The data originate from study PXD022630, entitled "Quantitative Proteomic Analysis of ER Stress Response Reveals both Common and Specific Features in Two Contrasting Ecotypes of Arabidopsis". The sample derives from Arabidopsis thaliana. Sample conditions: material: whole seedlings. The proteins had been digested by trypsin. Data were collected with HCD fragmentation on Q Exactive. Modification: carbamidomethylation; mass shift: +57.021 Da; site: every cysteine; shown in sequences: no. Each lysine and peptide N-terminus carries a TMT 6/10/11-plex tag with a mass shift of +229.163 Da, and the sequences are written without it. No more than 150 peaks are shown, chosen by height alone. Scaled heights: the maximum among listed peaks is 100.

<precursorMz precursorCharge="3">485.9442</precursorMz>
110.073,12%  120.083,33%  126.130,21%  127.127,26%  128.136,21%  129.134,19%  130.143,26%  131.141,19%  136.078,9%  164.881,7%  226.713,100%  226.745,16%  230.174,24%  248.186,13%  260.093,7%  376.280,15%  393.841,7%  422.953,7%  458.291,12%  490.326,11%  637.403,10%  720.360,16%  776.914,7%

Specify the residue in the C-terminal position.
K = lysine.

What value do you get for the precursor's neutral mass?
By the relation M = (m/z − 1.00728) × 3, M is 1454.811 Da.

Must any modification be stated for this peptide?
Yes. The peptide carries the following: oxidation on M3.

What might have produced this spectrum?
EVM[Oxidation]DVFNK 0.99

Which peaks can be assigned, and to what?
- 120.083: imm F
- 127.127: reporter ion
- 130.143: reporter ion
- 230.174: tag ion
- 126.130: reporter ion
- 128.136: reporter ion
- 131.141: reporter ion
- 129.134: reporter ion
- 720.360: b4
- 376.280: y1
- 458.291: b2
- 490.326: y2
- 637.403: y3